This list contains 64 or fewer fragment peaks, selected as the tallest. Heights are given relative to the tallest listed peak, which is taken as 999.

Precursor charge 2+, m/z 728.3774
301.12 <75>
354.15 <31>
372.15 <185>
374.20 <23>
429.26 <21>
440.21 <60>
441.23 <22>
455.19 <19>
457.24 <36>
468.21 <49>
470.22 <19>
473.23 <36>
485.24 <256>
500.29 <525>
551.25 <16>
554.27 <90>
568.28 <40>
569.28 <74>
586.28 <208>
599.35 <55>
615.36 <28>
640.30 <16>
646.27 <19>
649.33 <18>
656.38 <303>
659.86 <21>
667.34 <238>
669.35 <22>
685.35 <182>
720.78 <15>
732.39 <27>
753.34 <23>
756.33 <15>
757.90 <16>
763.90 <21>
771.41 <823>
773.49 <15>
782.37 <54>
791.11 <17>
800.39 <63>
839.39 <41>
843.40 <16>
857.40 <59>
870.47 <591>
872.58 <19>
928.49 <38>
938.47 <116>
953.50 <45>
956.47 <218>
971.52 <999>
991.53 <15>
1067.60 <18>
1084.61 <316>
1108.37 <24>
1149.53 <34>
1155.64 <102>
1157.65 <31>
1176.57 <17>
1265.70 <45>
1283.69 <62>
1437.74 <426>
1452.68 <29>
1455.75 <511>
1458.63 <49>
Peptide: GDQALTVDGVPVER 99%
Modifications: none; Molecular formula: C61H102N18O23; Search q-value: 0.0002; Precursor neutral mass: 1454.740 Da; Residues whose order the peaks leave open: G1-D2, P11-R14
Peak identities: 500.29 -> y4, 599.35 -> y5, 656.38 -> y6, 771.41 -> y7, 870.47 -> y8, 971.52 -> y9, 1084.61 -> y10, 1155.64 -> y11, 1283.69 -> y12, 301.12 -> b3, 372.15 -> b4, 485.24 -> b5, 586.28 -> b6, 685.35 -> b7, 800.39 -> b8, 857.40 -> b9, 956.47 -> b10, 953.50 -> y9-H2O, 1265.70 -> y12-H2O, 468.21 -> b5-NH3, 568.28 -> b6-H2O, 667.34 -> b7-H2O, 782.37 -> b8-H2O, 839.39 -> b9-H2O, 938.47 -> b10-H2O, 457.24 -> a5, 1455.75 -> p

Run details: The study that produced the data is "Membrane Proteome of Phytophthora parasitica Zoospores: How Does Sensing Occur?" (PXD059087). Sampled organism(s): Phytophthora nicotianae. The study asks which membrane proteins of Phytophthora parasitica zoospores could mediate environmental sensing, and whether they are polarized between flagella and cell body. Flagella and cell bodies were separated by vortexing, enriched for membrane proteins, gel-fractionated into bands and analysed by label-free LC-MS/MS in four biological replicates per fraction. Conditions of this sample: material: zoospore flagella membrane fraction; time: zoospore stage; medium: V8 liquid medium, then 2% water agar for 7 days, zoospores released in water; extract: membrane-enriched (Mem-PER), SDS-PAGE gel band in-gel tryptic digest. Digestion enzyme: trypsin. Measurements were performed with timsTOF Pro as the instrument.